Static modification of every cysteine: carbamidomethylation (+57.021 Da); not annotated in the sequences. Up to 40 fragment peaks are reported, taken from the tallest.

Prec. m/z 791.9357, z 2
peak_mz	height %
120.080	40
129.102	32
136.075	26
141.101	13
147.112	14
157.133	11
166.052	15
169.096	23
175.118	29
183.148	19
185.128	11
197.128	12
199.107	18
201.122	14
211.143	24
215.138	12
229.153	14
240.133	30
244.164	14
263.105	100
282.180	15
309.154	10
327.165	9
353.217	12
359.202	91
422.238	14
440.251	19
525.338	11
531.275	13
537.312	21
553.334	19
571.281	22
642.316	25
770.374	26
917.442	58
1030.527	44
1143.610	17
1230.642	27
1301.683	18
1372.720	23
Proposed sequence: LPAASLLFQAPDPSR (confidence 99%)
Formula: C72H115N19O21; Calculated mass: 1581.8515 Da; Mass error: +3.4 ppm; Explained intensity: 66%; Backbone bonds with an ion: 11 of 14; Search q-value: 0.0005
Fragment ions: y1 175.12, y3 359.20, y5 571.28, y6 642.32, y7 770.37, y8 917.44, y9 1030.53, y10 1143.61, y11 1230.64, y12 1301.68, y13 1372.72, b2 211.14, b3 282.18, b4 353.22, b5 440.25, b6 553.33, b5-H2O 422.24, a2 183.15, a6 525.34, int. PA-CO 141.10, int. PA 169.10, int. SL 201.12, int. PAA 240.13, int. PAAS 327.17, Imm-F 120.08

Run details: The peptides come from proteins digested with trypsin. Spectra from Q Exactive Plus, fragmentation method HCD.